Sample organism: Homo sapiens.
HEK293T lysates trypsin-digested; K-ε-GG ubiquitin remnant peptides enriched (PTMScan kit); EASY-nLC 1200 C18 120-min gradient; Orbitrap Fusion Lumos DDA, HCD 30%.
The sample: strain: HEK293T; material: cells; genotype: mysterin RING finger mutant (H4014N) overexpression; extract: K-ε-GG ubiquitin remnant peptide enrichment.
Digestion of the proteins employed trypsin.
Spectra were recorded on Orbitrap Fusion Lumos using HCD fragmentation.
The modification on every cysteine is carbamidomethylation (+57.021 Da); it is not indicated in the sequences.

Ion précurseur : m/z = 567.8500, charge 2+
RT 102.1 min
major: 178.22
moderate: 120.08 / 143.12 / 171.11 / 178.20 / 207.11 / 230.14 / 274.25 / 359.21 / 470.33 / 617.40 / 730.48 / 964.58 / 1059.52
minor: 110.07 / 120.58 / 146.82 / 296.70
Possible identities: {"GLSFLFPLLK": 0.90}
PTMs: none; Chemical formula: C58H91N11O12; Error: +0.5 ppm; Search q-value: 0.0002; Protein: Eukaryotic translation initiation factor 4 gamma 2 (EIF4G2, P78344); Protein's organism: Homo sapiens; Residues whose order the peaks leave open: G1-L2, S3-F4, P7-K10
Assignments: imm. F = 120.08 | a2 = 143.12 | b2 = 171.11 | y4 = 470.33 | y5 = 617.40 | y6 = 730.48 | y8 = 964.58